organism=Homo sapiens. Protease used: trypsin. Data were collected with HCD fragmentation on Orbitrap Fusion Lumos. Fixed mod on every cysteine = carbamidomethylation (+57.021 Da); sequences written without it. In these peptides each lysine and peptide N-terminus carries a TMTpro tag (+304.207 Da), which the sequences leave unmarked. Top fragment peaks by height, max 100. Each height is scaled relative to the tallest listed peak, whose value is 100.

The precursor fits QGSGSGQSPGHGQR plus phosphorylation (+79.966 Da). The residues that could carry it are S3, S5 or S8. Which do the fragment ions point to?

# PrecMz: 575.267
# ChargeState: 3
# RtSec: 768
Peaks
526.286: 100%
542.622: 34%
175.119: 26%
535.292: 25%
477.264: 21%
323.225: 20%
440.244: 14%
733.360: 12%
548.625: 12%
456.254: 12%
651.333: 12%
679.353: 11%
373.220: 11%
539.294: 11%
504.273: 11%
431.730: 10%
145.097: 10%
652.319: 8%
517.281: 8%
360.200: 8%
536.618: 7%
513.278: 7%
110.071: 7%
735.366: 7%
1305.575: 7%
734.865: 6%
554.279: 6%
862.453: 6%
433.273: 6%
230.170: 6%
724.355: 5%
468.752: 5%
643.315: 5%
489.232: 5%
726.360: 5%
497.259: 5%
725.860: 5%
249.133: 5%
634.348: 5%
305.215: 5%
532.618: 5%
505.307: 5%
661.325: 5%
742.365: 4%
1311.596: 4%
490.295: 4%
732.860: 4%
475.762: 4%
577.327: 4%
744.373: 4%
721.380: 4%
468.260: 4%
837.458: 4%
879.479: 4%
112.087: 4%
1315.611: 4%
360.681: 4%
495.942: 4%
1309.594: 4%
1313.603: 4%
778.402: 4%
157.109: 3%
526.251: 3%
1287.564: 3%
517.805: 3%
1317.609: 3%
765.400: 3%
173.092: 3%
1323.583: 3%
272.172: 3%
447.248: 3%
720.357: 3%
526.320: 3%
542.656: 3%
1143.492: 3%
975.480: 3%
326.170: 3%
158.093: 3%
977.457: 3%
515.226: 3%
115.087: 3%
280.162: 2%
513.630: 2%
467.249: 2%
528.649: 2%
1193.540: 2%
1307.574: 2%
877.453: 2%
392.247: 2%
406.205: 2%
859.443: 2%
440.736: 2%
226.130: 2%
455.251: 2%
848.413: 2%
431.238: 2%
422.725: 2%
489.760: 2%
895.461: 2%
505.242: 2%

Evidence: b5 at 721.380 and b6 at 778.402. Fits S8. Does not fit S5. The site that agrees with b3 at 577.327, b4 at 634.348 and b5 at 721.380 is S8 and not S3. Modified at S8: QGSGSGQS[Phospho]PGHGQR.

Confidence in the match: high
Peak labels:
m/z 175.119: y1
m/z 360.200: y3
m/z 497.259: y4
m/z 249.133: y4²⁺
m/z 554.279: y5
m/z 651.333: y6
m/z 326.170: y6²⁺
m/z 433.273: b1
m/z 490.295: b2
m/z 577.327: b3
m/z 634.348: b4
m/z 721.380: b5
m/z 778.402: b6
m/z 157.109: y1-H2O
m/z 158.093: y1-NH3
m/z 720.357: y7-H3PO4
m/z 360.681: y7-H3PO4²⁺
m/z 848.413: y8-H3PO4
m/z 1193.540: y13-H3PO4
m/z 975.480: b8-H3PO4
m/z 110.071: H immonium
m/z 112.087: R-NH3 immonium
m/z 305.215: intact tag